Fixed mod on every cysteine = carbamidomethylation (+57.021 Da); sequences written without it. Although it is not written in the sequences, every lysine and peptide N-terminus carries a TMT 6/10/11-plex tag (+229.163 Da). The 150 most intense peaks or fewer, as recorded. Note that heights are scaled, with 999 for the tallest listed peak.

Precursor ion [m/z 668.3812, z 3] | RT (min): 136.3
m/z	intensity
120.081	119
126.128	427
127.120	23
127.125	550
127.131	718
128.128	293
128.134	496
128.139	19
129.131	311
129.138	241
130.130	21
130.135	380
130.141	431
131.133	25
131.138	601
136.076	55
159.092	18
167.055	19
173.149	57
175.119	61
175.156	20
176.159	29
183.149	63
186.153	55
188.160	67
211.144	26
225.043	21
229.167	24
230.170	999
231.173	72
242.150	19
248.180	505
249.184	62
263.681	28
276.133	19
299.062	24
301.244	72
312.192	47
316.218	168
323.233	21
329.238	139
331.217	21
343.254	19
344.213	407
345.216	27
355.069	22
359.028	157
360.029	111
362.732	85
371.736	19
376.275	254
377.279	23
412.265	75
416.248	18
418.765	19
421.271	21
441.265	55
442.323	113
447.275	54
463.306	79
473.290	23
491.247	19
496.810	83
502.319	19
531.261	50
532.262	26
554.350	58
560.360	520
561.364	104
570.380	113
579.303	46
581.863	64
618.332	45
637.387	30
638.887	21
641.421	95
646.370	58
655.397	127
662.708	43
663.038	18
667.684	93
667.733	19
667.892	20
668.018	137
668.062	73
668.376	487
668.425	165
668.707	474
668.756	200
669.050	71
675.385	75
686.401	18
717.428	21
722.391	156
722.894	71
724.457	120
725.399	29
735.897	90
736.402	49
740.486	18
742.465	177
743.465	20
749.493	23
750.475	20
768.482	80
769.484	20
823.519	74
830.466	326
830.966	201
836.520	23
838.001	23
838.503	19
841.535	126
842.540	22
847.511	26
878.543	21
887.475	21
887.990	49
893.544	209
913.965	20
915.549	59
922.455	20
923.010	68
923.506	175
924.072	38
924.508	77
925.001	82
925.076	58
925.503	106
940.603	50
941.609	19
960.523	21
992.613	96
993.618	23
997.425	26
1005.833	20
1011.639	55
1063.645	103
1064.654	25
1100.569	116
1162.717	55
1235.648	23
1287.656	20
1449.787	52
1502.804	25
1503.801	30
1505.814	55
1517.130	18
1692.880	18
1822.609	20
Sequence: NPITIFQERDPSK (prob. 99%)
Molecular formula: C84[13C]8H149N21[15N]2O26
Precursor error: -1.8 ppm
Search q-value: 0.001
Protein match: Glyceraldehyde-3-phosphate dehydrogenase (GAPDH, P04406)
Residues: 72-84
Organism: Homo sapiens
Measured neutral mass: 2002.122 Da
Stretches of unproven order: none
Ion assignments:
immonium F: 120.081
reporter: 126.128
reporter: 127.120
reporter: 127.125
reporter: 127.131
reporter: 128.128
reporter: 128.134
reporter: 128.139
reporter: 129.131
reporter: 129.138
reporter: 130.130
reporter: 130.135
reporter: 130.141
reporter: 131.133
reporter: 131.138
intact tag: 230.170
intact tag M+1: 231.173
int. PIT: 312.192
a(1): 316.218
b(1): 344.213
b(1) M+1: 345.216
y(1): 376.275
y(1) M+1: 377.279
y(5)^2: 416.248
b(2): 441.265
y(2): 463.306
b(3): 554.350
y(3): 560.360
y(3) M+1: 561.364
y(8)^2: 618.332
b(4)-H2O: 637.387
b(4): 655.397
precursor-NH3^3: 662.708
precursor-NH3^3 M+1: 663.038
y(4): 675.385
b(10)^2: 722.391
b(10)^2 M+1: 722.894
y(10)^2: 725.399
a(5): 740.486
b(5)-H2O: 750.475
b(5): 768.482
b(5) M+1: 769.484
y(12)^2: 830.466
y(12)^2 M+1: 830.966
b(6): 915.549
y(6): 960.523
y(8): 1235.648
y(10): 1449.787

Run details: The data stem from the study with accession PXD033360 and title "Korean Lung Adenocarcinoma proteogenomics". The sample was prepared from Homo sapiens. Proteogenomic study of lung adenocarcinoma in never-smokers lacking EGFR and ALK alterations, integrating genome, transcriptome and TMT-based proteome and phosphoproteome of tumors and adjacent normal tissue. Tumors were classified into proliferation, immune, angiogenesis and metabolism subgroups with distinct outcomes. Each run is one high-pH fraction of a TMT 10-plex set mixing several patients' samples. The sample: material: lung tissue; clinical group: never-smoker lung adenocarcinoma without EGFR or ALK alteration; extract: tryptic peptides, high-pH reversed-phase fraction, global proteome; fraction: 10. Proteolytic enzyme: trypsin. Spectra were acquired by HCD fragmentation; the instrument was Q Exactive.